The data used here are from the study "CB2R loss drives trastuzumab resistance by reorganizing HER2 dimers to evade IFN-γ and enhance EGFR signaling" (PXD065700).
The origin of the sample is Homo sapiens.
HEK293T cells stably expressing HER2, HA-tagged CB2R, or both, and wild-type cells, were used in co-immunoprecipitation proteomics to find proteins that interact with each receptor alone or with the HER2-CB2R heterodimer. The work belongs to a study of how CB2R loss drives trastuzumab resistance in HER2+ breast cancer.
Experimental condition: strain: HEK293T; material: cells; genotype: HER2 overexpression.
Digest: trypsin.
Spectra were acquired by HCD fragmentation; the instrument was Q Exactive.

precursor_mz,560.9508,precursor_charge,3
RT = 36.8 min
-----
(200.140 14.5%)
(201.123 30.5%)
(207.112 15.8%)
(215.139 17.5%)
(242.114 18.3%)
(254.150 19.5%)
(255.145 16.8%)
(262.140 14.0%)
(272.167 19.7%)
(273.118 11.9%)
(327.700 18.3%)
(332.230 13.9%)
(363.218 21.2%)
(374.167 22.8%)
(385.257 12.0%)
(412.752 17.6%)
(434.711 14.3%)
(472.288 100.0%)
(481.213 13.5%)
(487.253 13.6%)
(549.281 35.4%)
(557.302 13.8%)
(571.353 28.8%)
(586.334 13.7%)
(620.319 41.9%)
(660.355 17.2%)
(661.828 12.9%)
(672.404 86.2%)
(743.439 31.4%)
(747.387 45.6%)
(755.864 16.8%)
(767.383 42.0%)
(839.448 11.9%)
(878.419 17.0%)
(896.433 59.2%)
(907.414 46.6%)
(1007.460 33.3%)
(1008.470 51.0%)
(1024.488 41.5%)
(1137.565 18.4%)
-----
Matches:
  AVTSANIQEFAGC(+57.02)K(+57.02)K [70%]
  AVTSANIQEFAGC(+57.02)KK(+57.02) [5%]
The peaks do not settle the modification site.
Neutral mass: 1679.831 Da
Labelled peaks, taking the likeliest candidate:
b3-H2O+	254.150
int SAN	273.118
y2+	332.230
int TSAN	374.167
y4+	549.281
y5+	620.319
y11++	661.828
y13++	755.864
y6+	767.383
y7-H2O+	878.419
y7+	896.433
y8-NH3+	1007.460
y8+	1024.488
y9+	1137.565